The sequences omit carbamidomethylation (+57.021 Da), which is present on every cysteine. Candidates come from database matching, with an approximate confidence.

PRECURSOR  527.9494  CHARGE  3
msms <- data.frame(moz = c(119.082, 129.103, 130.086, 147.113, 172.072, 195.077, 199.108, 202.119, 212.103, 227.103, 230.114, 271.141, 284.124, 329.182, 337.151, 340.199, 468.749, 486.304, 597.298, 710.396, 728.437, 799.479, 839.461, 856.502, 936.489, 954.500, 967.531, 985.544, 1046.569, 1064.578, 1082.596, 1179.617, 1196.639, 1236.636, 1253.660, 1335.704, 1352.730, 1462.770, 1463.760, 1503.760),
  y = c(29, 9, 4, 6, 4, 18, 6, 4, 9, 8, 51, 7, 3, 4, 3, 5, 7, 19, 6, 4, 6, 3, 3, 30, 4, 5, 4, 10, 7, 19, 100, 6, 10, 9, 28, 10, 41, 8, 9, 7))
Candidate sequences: {"TQVGNPEGANKPNKK": "high, 99%"}
PTMs: none | Molecular formula: C66H112N22O23 | Backbone bonds with an ion: 10 of 14 | From protein: Fructose-bisphosphate aldolase (SMACR_08213, A0A8S8ZDL3) | Position in protein: 316-330 | Protein's organism: Sordaria macrospora
Fragment annotation:
| m/z | ion |
|---|---|
| 1082.596 | y10 |
| 230.114 | b2 |
| 1352.730 | y13 |
| 856.502 | y8 |
| 1253.660 | y12 |
| 486.304 | y4 |
| 1064.578 | y10-H2O |
| 1335.704 | y13-NH3 |
| 1196.639 | y11 |
| 985.544 | y9 |
| 212.103 | b2-H2O |
| 129.103 | y1-H2O |
| 1236.636 | y12-NH3 |
| 1463.760 | y14-NH3 |
| 227.103 | internal PE |
| 1462.770 | y14-H2O |
| 271.141 | internal VGN |
| 597.298 | b6 |
| 1179.617 | y11-NH3 |
| 147.113 | y1 |
| 199.108 | internal PE-CO |
| 728.437 | y6 |
| 340.199 | internal NKP |
| 172.072 | internal GN |
| 202.119 | a2 |
| 967.531 | y9-H2O |
| 329.182 | b3 |
| 130.086 | y1-NH3 |
| 799.479 | y7 |
| 284.124 | internal PEG |

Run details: Organism: Sordaria macrospora. Sample details: material: mycelium; medium: Sordaria Westergaard's medium with 50 nM biotin and 40 mg/L arginine; time: 4 days growth; treatment: biotin boost 10 µM, 30 min; extract: biotin affinity purification (Strep-Tactin). Digestion protease: trypsin. MS instrument: Q Exactive HF. Note that fragments of known charge are reported as if singly charged.